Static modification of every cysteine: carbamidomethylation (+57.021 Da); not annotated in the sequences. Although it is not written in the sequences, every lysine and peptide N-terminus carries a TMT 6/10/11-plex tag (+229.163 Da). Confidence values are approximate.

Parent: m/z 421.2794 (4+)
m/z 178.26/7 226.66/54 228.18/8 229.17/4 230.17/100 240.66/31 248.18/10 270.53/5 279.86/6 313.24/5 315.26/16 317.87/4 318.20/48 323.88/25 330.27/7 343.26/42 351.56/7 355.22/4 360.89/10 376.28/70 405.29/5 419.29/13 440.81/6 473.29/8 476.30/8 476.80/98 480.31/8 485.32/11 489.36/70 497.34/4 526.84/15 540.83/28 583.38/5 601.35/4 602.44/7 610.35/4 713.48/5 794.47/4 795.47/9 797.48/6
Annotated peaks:
tag ion: 230.17
b2²⁺: 240.66
b3³⁺: 279.86
a1: 315.26
b4³⁺: 318.20
b1: 343.26
b5³⁺: 360.89
y1: 376.28
b3²⁺: 419.29
KD internal: 473.29
b4²⁺: 476.80
b2: 480.31
y2: 489.36
b5²⁺: 540.83
KDQ internal: 601.35
y3: 602.44
HKD internal: 610.35
y4-NH3: 713.48
Peptide candidates:
1) LHKDQILK (firm)
Modifications: only the fixed ones
Chemical formula: C69[13C]12H139N16[15N]3O18
Calculated mass: 1681.0859 Da
Precursor mass error: +1.5 ppm
Cleavages seen: 7 of 7
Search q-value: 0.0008
Observed mass: 1681.088 Da

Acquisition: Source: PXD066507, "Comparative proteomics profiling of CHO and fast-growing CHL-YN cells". The sample under study is from Cricetulus griseus. The sample: tmt channels: CHO-K1-IgG cells, CHL-YN-IgG cells, lung tissue (triplicates); fraction: 24. Proteolysis: trypsin. Tandem mass spectra were obtained on Orbitrap Fusion Lumos by means of HCD fragmentation.